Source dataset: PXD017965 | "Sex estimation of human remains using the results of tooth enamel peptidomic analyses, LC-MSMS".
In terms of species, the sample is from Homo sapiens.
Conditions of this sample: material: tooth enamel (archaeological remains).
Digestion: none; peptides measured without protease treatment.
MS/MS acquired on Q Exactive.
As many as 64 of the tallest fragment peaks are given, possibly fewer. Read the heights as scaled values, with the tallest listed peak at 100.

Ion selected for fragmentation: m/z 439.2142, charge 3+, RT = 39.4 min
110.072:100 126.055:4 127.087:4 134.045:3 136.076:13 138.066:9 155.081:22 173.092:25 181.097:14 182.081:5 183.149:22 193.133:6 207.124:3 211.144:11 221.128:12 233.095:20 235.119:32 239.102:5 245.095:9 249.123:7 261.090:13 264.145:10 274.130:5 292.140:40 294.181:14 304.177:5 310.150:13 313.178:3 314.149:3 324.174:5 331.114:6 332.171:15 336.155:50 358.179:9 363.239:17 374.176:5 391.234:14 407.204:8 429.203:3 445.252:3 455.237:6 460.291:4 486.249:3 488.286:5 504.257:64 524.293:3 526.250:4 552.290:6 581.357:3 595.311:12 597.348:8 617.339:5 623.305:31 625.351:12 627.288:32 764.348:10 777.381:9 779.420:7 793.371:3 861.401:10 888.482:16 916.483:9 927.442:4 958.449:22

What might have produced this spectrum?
{"M[+15.9949]PLPPHPGHPGY": "confident"}

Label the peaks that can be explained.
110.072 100 imm(H)
126.055 4 ?
127.087 4 ?
134.045 3 ?
136.076 13 imm(Y)
138.066 9 ?
155.081 22 ?
173.092 25 ?
181.097 14 b2-CH4SO
182.081 5 y1
183.149 22 ?
193.133 6 ?
207.124 3 ?
211.144 11 ?
221.128 12 ?
233.095 20 ?
235.119 32 ?
239.102 5 y2
245.095 9 b2
249.123 7 ?
261.090 13 ?
264.145 10 ?
274.130 5 ?
292.140 40 int HPG
294.181 14 b3-CH4SO
304.177 5 ?
310.150 13 ?
313.178 3 ?
314.149 3 y6²⁺
324.174 5 ?
331.114 6 ?
332.171 15 int PPH
336.155 50 y3
358.179 9 b3
363.239 17 ?
374.176 5 ?
391.234 14 b4-CH4SO
407.204 8 ?
429.203 3 ?
445.252 3 ?
455.237 6 b4
460.291 4 ?
486.249 3 int PPHPG
488.286 5 b5-CH4SO
504.257 64 ?
524.293 3 a5
526.250 4 int PHPGH
552.290 6 b5
581.357 3 ?
595.311 12 ?
597.348 8 ?
617.339 5 ?
623.305 31 int PPHPGH
625.351 12 ?
627.288 32 y6
764.348 10 y7
777.381 9 ?
779.420 7 b8-CH4SO
793.371 3 ?
861.401 10 y8
888.482 16 ?
916.483 9 b9-CH4SO
927.442 4 ?
958.449 22 y9

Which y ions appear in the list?
y1, y2, y3, y6, y7, y8 and y9.

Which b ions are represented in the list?
b2, b3, b4 and b5.